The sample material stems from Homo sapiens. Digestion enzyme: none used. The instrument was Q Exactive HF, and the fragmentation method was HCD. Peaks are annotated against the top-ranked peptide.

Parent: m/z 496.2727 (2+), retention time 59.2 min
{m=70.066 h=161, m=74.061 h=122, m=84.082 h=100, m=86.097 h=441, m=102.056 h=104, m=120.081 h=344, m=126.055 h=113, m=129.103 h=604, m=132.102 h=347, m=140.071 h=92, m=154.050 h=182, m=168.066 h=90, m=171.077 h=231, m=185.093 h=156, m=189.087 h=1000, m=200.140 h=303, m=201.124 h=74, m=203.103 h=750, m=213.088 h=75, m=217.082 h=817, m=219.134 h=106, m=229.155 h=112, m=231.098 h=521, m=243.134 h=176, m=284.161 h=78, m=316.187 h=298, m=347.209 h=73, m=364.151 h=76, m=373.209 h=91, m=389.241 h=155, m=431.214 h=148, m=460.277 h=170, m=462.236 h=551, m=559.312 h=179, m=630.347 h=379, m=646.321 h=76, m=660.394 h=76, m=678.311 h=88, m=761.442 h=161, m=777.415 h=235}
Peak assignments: 132.102 -> y1 +L, 389.241 -> y3 +KE, 460.277 -> y4 +A, 660.394 -> y6 +SI, 761.442 -> y7 +T, 231.098 -> b2 +TE, 243.134 -> y2-H2O, 213.088 -> b2-H2O, 74.061 -> a1, 203.103 -> a2, 373.209 -> int TSIA, 84.082 -> imm K-NH3, 86.097 -> imm L/I, 102.056 -> imm E
Matches:
1. TETSIAKEL	very likely
Monoisotopic mass: 990.5233 Da
Intensity explained: 33%
Order taken from the database: T1-E2, S4-I5, K7-E8
Further peaks fit a co-eluting peptide: SEFAKDPSL, 2+, precursor 497.25. Ions: 217.082 -> b2, 219.134 -> y2, 316.187 -> y3, 364.151 -> b3, 431.214 -> y4, 559.312 -> y5, 630.347 -> y6, 678.311 -> b6, 777.415 -> y7